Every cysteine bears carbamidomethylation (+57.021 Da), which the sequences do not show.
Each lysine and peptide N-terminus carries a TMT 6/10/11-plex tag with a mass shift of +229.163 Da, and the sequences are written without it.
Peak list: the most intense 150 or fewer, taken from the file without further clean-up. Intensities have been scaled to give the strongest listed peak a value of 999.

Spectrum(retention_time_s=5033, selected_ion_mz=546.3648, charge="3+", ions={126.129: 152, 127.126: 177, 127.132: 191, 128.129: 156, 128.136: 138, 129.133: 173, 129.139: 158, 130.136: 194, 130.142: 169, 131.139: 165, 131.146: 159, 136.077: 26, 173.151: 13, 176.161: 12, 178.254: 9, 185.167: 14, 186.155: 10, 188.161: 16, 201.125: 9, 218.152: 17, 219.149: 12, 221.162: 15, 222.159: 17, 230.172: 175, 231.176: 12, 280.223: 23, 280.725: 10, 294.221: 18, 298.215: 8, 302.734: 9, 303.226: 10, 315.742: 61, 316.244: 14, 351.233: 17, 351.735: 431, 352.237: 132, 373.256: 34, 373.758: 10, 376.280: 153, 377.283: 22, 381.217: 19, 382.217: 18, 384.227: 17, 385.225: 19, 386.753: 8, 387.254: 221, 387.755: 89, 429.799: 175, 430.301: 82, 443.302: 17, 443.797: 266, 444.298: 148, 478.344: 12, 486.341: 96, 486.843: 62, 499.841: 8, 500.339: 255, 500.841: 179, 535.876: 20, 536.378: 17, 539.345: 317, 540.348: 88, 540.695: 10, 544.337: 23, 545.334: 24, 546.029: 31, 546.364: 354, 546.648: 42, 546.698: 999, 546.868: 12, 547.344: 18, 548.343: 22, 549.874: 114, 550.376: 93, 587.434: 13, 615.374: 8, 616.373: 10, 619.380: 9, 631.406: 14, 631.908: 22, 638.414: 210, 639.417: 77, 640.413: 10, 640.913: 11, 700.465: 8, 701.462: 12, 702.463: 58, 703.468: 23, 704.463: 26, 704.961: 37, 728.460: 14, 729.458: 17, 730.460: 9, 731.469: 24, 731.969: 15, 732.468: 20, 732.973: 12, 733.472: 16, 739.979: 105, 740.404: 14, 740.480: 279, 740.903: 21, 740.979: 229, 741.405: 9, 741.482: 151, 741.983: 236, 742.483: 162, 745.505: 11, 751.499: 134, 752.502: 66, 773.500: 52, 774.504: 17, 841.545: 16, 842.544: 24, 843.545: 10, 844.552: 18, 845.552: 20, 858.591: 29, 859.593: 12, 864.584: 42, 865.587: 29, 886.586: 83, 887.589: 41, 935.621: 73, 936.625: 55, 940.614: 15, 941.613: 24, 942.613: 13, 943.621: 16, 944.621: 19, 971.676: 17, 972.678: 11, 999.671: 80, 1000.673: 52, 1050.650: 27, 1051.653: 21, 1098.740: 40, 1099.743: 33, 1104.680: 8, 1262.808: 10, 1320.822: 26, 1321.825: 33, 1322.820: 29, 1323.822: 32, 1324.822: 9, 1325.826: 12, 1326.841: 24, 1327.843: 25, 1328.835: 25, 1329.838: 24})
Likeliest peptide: KDALLVYK (very strong, 99%)
Modified residues: only the fixed ones; Formula: C69[13C]12H136N13[15N]3O18; Cleavages seen: 7 of 7; Neutral mass: 1636.073 Da; Stretches of unproven order: none
Identified fragments: 126.13 is tag reporter; 127.13 is tag reporter; 127.13 is tag reporter; 128.13 is tag reporter; 128.14 is tag reporter; 129.13 is tag reporter; 129.14 is tag reporter; 130.14 is tag reporter; 130.14 is tag reporter; 131.14 is tag reporter; 131.15 is tag reporter; 136.08 is immonium Y; 230.17 is tag ion; 231.18 is tag ion iso1; 294.22 is b1 2+; 298.22 is internal ALL; 351.74 is b2 2+; 352.24 is b2 2+ iso1; 376.28 is y1; 377.28 is y1 iso1; 387.25 is b3 2+; 387.76 is b3 2+ iso1; 443.80 is b4 2+; 444.30 is b4 2+ iso1; 500.34 is b5 2+; 500.84 is b5 2+ iso1; 539.35 is y2; 540.35 is y2 iso1; 546.36 is parent 3+; 549.87 is b6 2+; 550.38 is b6 2+ iso1; 587.43 is b1; 631.41 is b7 2+; 638.41 is y3; 639.42 is y3 iso1; 702.46 is b2; 703.47 is b2 iso1; 745.51 is a3; 751.50 is y4; 752.50 is y4 iso1; 773.50 is b3; 774.50 is b3 iso1; 858.59 is a4; 859.59 is a4 iso1; 864.58 is y5; 865.59 is y5 iso1; 886.59 is b4; 887.59 is b4 iso1; 935.62 is y6; 936.63 is y6 iso1; 971.68 is a5; 972.68 is a5 iso1; 999.67 is b5; 1000.67 is b5 iso1; 1050.65 is y7; 1051.65 is y7 iso1; 1098.74 is b6; 1099.74 is b6 iso1

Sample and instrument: Derived from Desulfitobacterium hafniense DCB-2. Recorded for this sample: strain: DCB-2; material: cells; extract: OFF-Gel peptide fraction; fraction: 11. Cleavage enzyme: trypsin. Instrument used: Orbitrap Fusion Lumos. Fragmentation used: HCD.